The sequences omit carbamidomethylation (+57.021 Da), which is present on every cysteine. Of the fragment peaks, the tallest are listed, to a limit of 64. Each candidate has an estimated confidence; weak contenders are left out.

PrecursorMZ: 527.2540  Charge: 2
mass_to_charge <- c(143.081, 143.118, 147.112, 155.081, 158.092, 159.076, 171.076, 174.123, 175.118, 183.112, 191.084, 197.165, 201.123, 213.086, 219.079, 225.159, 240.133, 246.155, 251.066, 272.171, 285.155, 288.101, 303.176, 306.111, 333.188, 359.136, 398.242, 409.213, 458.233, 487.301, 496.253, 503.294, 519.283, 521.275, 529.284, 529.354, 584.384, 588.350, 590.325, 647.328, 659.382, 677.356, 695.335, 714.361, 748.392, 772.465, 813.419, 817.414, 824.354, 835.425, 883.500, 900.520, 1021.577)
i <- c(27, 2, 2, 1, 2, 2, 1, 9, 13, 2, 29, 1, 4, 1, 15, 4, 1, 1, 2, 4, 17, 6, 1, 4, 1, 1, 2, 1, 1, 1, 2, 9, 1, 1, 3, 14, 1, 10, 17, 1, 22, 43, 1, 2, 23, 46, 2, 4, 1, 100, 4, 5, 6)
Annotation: 175.118: y1 +R | 246.155: y2 +A | 333.188: y3 +S | 503.294: y5 +GL | 590.325: y6 +S | 677.356: y7 +S | 748.392: y8 +A | 835.425: y9 +S | 219.079: b2 +SM | 306.111: b3 +S | 158.092: y1-17 | 817.414: y9-18 | 409.213: y9-18^2 | 288.101: b3-18 | 359.136: b4-18 | 191.084: a2 | 159.076: internal-SA | 183.112: internal-LS-18 | 201.123: internal-LS
Sequence: SMSASSGLSAR (0.99)
Modifications: none; Chemical formula: C40H72N14O17S; Theoretical neutral mass: 1052.4921 Da; Precursor mass error: +1.3 ppm; Cleavages seen: 8 of 10; Protein match: Serine/threonine-protein kinase MRCK alpha (CDC42BPA, Q5VT25); Measured neutral mass: 1052.493 Da; Order not shown by the fragments: S1-M2, G7-L8

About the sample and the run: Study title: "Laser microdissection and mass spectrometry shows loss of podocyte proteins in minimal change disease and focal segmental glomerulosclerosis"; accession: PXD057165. Species of origin: Homo sapiens. Sample conditions: material: kidney glomeruli (laser-microdissected, FFPE biopsy); clinical group: membranous nephropathy. The protein sample was treated with trypsin for digestion. Instrument of acquisition: Q Exactive.